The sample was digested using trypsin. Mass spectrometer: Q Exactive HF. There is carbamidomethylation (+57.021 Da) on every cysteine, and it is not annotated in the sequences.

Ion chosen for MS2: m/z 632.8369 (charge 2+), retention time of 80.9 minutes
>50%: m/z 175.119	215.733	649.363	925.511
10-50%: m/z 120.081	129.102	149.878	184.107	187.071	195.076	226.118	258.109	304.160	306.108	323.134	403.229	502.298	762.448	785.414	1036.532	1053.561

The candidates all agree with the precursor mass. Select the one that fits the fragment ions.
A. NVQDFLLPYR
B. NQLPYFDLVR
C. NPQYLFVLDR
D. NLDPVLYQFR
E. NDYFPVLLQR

(C)
Matches among the b and y ions: 1 for A, 3 for B, 7 for C, 1 for D and 1 for E.

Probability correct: 0.99
Annotation: y7 925.511 | y1 175.119 | y5 649.363 | y6 762.448 | imm(F) 120.081 | y3 403.229 | y4 502.298 | internal-PQ 226.118 | b3-NH3 323.134 | y8-NH3 1036.532 | b2-NH3 195.076 | y8 1053.561 | a2 184.107